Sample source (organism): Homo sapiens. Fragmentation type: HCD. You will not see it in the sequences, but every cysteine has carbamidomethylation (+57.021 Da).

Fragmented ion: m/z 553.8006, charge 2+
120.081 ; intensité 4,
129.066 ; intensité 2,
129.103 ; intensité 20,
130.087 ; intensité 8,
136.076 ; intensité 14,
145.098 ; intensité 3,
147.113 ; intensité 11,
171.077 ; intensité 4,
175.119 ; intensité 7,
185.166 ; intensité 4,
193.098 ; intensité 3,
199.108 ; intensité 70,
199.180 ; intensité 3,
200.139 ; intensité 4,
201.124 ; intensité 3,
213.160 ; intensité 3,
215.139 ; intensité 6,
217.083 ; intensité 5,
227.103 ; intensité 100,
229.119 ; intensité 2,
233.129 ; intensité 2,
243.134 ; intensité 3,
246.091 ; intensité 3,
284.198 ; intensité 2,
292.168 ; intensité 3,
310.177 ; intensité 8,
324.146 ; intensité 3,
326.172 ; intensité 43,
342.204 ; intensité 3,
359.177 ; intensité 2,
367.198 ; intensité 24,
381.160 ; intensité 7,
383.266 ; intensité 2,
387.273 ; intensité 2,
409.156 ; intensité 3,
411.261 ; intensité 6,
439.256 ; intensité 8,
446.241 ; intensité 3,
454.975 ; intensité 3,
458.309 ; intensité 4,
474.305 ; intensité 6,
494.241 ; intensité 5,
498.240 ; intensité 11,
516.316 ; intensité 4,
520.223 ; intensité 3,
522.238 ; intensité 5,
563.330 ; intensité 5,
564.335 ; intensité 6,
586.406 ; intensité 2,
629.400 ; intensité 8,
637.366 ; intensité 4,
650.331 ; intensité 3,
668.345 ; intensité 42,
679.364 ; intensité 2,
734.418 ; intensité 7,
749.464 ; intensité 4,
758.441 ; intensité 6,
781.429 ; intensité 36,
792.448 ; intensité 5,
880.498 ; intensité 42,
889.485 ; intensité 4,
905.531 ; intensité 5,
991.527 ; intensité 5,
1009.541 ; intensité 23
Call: PEVILGMGYK (99%)
PTMs: none | Monoisotopic mass: 1105.5842 Da | Mass error: +2.2 ppm | Explained intensity: 77% | Residues the ladder does not order: L5-G6
Labelled peaks: y1 = 147.113, y2 = 310.177, y3 = 367.198, y4 = 498.240, y6 = 668.345, y7 = 781.429, y8 = 880.498, y9 = 1009.541, b2 = 227.103, b3 = 326.172, b4 = 439.256, y1-H2O = 129.103, y1-NH3 = 130.087, y2-H2O = 292.168, y9-H2O = 991.527, a2 = 199.108, a4 = 411.261, internal-VI-CO = 185.166, internal-EV-CO = 201.124, internal-VI = 213.160, internal-EV = 229.119, internal-GMG = 246.091, internal-ILG = 284.198, internal-EVI = 342.204, internal-LGMG = 359.177, internal-VILG = 383.266, internal-GMGY = 409.156, imm. Y = 136.076